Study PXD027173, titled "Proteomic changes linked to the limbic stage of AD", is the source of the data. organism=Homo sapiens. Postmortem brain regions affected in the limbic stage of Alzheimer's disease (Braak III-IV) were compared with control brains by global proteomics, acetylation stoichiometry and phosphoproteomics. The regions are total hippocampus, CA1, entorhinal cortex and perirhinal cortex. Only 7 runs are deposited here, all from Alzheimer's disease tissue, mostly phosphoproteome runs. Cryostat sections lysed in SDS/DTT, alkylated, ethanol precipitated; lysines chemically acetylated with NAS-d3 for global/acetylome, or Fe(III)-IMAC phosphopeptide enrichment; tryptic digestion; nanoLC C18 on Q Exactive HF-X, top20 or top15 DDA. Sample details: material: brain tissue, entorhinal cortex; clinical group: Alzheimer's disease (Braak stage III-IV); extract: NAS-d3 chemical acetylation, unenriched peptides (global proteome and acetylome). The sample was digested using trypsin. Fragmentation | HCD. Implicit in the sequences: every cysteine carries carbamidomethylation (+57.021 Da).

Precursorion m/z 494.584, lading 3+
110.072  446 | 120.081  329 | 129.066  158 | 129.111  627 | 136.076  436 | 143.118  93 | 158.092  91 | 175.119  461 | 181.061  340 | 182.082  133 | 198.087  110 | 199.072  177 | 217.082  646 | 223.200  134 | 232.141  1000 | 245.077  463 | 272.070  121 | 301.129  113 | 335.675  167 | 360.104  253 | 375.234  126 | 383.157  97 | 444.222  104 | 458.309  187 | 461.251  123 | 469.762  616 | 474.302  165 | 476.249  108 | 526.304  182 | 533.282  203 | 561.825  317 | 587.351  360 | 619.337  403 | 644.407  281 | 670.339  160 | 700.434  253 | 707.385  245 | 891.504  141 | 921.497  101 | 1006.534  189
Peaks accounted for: 175.12: y1+; 232.14: y2+; 444.22: y4+; 469.76: y8++; 526.30: y9++; 561.83: y10++; 619.34: y11++; 245.08: b2+; 360.10: b3+; 158.09: y1-NH3+; 921.50: y8-NH3+; 461.25: y8-NH3++; 217.08: a2+; 707.39: int PLQRPD
Rank 1: DEDALPLQRPDGR
ID confidence: high, 99%
PTMs: none
Elemental formula: C61H100N20O23
Explained intensity: 47%
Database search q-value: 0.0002
Organism: Homo sapiens
Measured neutral mass: 1480.730 Da
Order not shown by the fragments: D1-E2, P6-R9, P10-D11